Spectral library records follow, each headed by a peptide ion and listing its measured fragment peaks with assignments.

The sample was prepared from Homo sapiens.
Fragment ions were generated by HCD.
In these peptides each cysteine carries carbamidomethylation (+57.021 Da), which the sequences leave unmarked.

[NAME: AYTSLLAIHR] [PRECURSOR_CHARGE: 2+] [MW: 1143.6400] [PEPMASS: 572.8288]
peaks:
m/z = 110.072, rel = 9.4, label = imm H; m/z = 119.050, rel = 2.8; m/z = 120.081, rel = 10.8; m/z = 129.103, rel = 5.6; m/z = 136.076, rel = 92.4, label = imm Y
m/z = 171.077, rel = 8.2, label = int TS-H2O; m/z = 173.129, rel = 6.7, label = int SL-CO; m/z = 175.119, rel = 34.1, label = y1; m/z = 189.087, rel = 4.7, label = int TS; m/z = 201.124, rel = 8.5, label = int SL
m/z = 207.113, rel = 100.0, label = a2; m/z = 235.108, rel = 46.3, label = b2; m/z = 237.124, rel = 5.0, label = int YT-CO; m/z = 252.146, rel = 5.6; m/z = 265.119, rel = 8.4, label = int YT
m/z = 284.161, rel = 15.2; m/z = 295.151, rel = 8.3, label = y2-NH3; m/z = 312.179, rel = 22.4, label = y2; m/z = 318.146, rel = 5.8, label = b3-H2O; m/z = 336.157, rel = 10.0, label = b3
m/z = 355.198, rel = 6.2; m/z = 387.166, rel = 9.6; m/z = 405.178, rel = 13.3, label = b4-H2O; m/z = 425.263, rel = 26.6, label = y3; m/z = 446.775, rel = 7.2, label = y8-H2O(2+)
m/z = 455.780, rel = 12.1, label = y8(2+); m/z = 473.286, rel = 5.0; m/z = 479.272, rel = 2.9, label = y4-NH3; m/z = 496.300, rel = 81.2, label = y4; m/z = 500.251, rel = 4.8
m/z = 518.260, rel = 9.4, label = b5-H2O; m/z = 528.307, rel = 5.3, label = y9-H2O(2+); m/z = 563.826, rel = 7.4, label = prec-H2O(2+); m/z = 588.310, rel = 5.8; m/z = 592.358, rel = 3.0, label = y5-NH3
m/z = 609.385, rel = 95.4, label = y5; m/z = 722.468, rel = 42.0, label = y6; m/z = 809.499, rel = 69.7, label = y7; m/z = 893.530, rel = 3.0, label = y8-NH3; m/z = 910.548, rel = 91.4, label = y8
Probability: 0.99

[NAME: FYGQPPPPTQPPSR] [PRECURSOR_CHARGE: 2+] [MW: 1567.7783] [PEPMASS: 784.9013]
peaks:
m/z = 120.081, rel = 6.8, label = imm F; m/z = 126.055, rel = 5.8; m/z = 136.076, rel = 11.9, label = imm Y; m/z = 175.119, rel = 2.0, label = y1; m/z = 186.088, rel = 3.8, label = int GQ
m/z = 195.114, rel = 4.2, label = int PP; m/z = 215.140, rel = 4.6; m/z = 283.145, rel = 35.8, label = a2; m/z = 294.954, rel = 2.0; m/z = 311.140, rel = 27.0, label = b2
m/z = 329.194, rel = 6.8; m/z = 349.152, rel = 6.4, label = int YGQ; m/z = 368.162, rel = 8.2, label = b3; m/z = 385.189, rel = 12.8; m/z = 391.712, rel = 2.3, label = y7(2+)
m/z = 392.207, rel = 1.9; m/z = 440.239, rel = 38.0, label = y8(2+); m/z = 456.257, rel = 12.4, label = y4; m/z = 462.273, rel = 3.9; m/z = 488.766, rel = 32.8, label = y9(2+)
m/z = 491.237, rel = 3.5; m/z = 496.218, rel = 6.6, label = b4; m/z = 537.293, rel = 100.0, label = y10(2+); m/z = 571.322, rel = 20.7; m/z = 677.310, rel = 5.5
m/z = 721.366, rel = 3.5; m/z = 766.362, rel = 2.0; m/z = 778.353, rel = 4.8; m/z = 782.417, rel = 7.8, label = y7; m/z = 879.469, rel = 28.1, label = y8
m/z = 907.401, rel = 3.7; m/z = 976.522, rel = 36.5, label = y9; m/z = 1008.444, rel = 2.1; m/z = 1009.451, rel = 5.8; m/z = 1055.526, rel = 5.7
m/z = 1056.547, rel = 4.8, label = y10-NH3; m/z = 1073.577, rel = 98.6, label = y10; m/z = 1080.495, rel = 3.6; m/z = 1258.667, rel = 2.1, label = y12; m/z = 1323.575, rel = 2.0
Probability: 0.99

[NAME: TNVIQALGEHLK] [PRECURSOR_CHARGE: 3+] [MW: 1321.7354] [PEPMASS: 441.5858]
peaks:
m/z = 110.071, rel = 11.1, label = imm H; m/z = 129.066, rel = 20.3; m/z = 141.102, rel = 12.3; m/z = 159.091, rel = 11.4; m/z = 185.165, rel = 28.5, label = int VI-CO
m/z = 186.123, rel = 15.9, label = int NV-CO; m/z = 201.123, rel = 16.2; m/z = 213.159, rel = 9.9, label = int VI; m/z = 214.118, rel = 12.1, label = int NV; m/z = 216.098, rel = 75.0, label = b2
m/z = 232.061, rel = 16.0; m/z = 242.150, rel = 20.4, label = int IQ; m/z = 260.195, rel = 12.2, label = y2; m/z = 270.145, rel = 24.1; m/z = 315.165, rel = 34.2, label = b3
m/z = 324.129, rel = 28.8, label = int GEH; m/z = 349.206, rel = 9.5; m/z = 383.228, rel = 26.0; m/z = 397.254, rel = 24.0, label = y3; m/z = 428.249, rel = 12.3, label = b4
m/z = 437.212, rel = 14.3, label = int LGEH; m/z = 439.248, rel = 38.9, label = y8-H2O(2+); m/z = 439.742, rel = 49.4, label = y8-NH3(2+); m/z = 476.277, rel = 9.8; m/z = 504.795, rel = 14.2, label = y9(2+)
m/z = 554.327, rel = 10.1, label = y10(2+); m/z = 562.300, rel = 22.1; m/z = 565.300, rel = 9.3, label = y5-H2O; m/z = 583.319, rel = 100.0, label = y5; m/z = 610.320, rel = 11.8, label = b6-NH3
m/z = 618.844, rel = 39.6; m/z = 619.353, rel = 19.4; m/z = 627.342, rel = 13.9, label = b6; m/z = 675.391, rel = 13.6; m/z = 696.403, rel = 44.8, label = y6
m/z = 733.394, rel = 11.5; m/z = 767.439, rel = 66.6, label = y7; m/z = 878.473, rel = 33.3, label = y8-NH3; m/z = 895.502, rel = 23.1, label = y8; m/z = 1008.578, rel = 10.9, label = y9
Probability: 0.99

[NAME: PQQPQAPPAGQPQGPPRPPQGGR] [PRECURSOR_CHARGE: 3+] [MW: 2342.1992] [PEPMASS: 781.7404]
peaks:
m/z = 101.072, rel = 4.9, label = imm Q; m/z = 115.087, rel = 19.7; m/z = 129.066, rel = 4.7, label = int AG; m/z = 141.102, rel = 4.8, label = int AP-CO; m/z = 169.097, rel = 5.9, label = int AP
m/z = 175.119, rel = 7.3, label = y1; m/z = 198.124, rel = 19.9, label = a2; m/z = 208.108, rel = 8.8, label = b2-H2O; m/z = 209.092, rel = 4.7, label = b2-NH3; m/z = 226.118, rel = 100.0, label = b2
m/z = 239.113, rel = 4.4; m/z = 240.097, rel = 5.1; m/z = 243.145, rel = 10.7; m/z = 257.124, rel = 6.0, label = int QQ; m/z = 266.150, rel = 5.4, label = int APP
m/z = 297.155, rel = 12.4, label = int PQA; m/z = 323.171, rel = 6.4, label = int PPQ; m/z = 326.181, rel = 6.2, label = a3; m/z = 336.165, rel = 4.7, label = b3-H2O; m/z = 337.150, rel = 22.0, label = b3-NH3
m/z = 340.197, rel = 5.8; m/z = 354.177, rel = 38.3, label = b3; m/z = 451.229, rel = 15.0, label = b4; m/z = 551.293, rel = 4.8; m/z = 565.299, rel = 5.8, label = y11-NH3(2+)
m/z = 594.298, rel = 4.6, label = y6-NH3; m/z = 611.325, rel = 22.7, label = y6; m/z = 622.334, rel = 11.5, label = y12(2+); m/z = 714.877, rel = 4.9, label = y14(2+); m/z = 750.393, rel = 4.7, label = y15(2+)
m/z = 798.920, rel = 21.6, label = y16(2+); m/z = 838.934, rel = 20.9, label = y17-NH3(2+); m/z = 847.447, rel = 57.9, label = y17(2+); m/z = 882.964, rel = 11.6, label = y18(2+); m/z = 883.466, rel = 14.3, label = y18(2+) isotope
m/z = 944.505, rel = 6.3, label = y9-NH3; m/z = 995.521, rel = 37.7, label = y20(2+); m/z = 1087.563, rel = 5.7; m/z = 1183.630, rel = 5.3; m/z = 1226.638, rel = 15.3, label = y12-NH3
Probability: 0.99

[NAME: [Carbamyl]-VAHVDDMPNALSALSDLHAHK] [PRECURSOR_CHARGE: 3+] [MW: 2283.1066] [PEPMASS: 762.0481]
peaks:
m/z = 110.071, rel = 15.7, label = imm H; m/z = 147.113, rel = 9.7, label = y1; m/z = 212.103, rel = 44.2, label = int PN; m/z = 229.155, rel = 8.6; m/z = 283.140, rel = 13.0, label = b5(2+)
m/z = 284.172, rel = 12.6, label = y2; m/z = 351.177, rel = 17.0, label = b3; m/z = 355.208, rel = 10.1, label = y3; m/z = 450.246, rel = 10.9, label = b4; m/z = 454.699, rel = 14.8, label = b8(2+)
m/z = 460.751, rel = 8.0, label = y8(2+); m/z = 492.267, rel = 12.8, label = y4; m/z = 496.270, rel = 6.4, label = y9(2+); m/z = 511.721, rel = 40.3, label = b9(2+); m/z = 539.785, rel = 15.9, label = y10(2+)
m/z = 547.240, rel = 62.4, label = b10(2+); m/z = 596.328, rel = 6.2, label = y11(2+); m/z = 596.828, rel = 6.7, label = y11(2+) isotope; m/z = 603.782, rel = 8.4, label = b11(2+); m/z = 605.352, rel = 12.9, label = y5
m/z = 638.294, rel = 9.3, label = b12-H2O(2+); m/z = 647.298, rel = 9.6, label = b12(2+); m/z = 680.300, rel = 23.9, label = b6; m/z = 691.006, rel = 9.8, label = y19(3+); m/z = 714.683, rel = 7.7, label = y20(3+)
m/z = 720.378, rel = 15.0, label = y6; m/z = 737.394, rel = 15.9, label = y14(2+); m/z = 756.373, rel = 11.5, label = prec-NH3(3+); m/z = 783.345, rel = 8.7, label = a7; m/z = 807.411, rel = 56.2, label = y7
m/z = 811.341, rel = 100.0, label = b7; m/z = 920.497, rel = 39.9, label = y8; m/z = 967.475, rel = 7.8, label = y18(2+); m/z = 991.532, rel = 31.9, label = y9; m/z = 1022.435, rel = 26.6, label = b9
m/z = 1060.554, rel = 7.8, label = y10-H2O; m/z = 1078.564, rel = 84.3, label = y10; m/z = 1093.472, rel = 43.6, label = b10; m/z = 1191.647, rel = 15.7, label = y11; m/z = 1206.556, rel = 6.0, label = b11
Probability: 0.99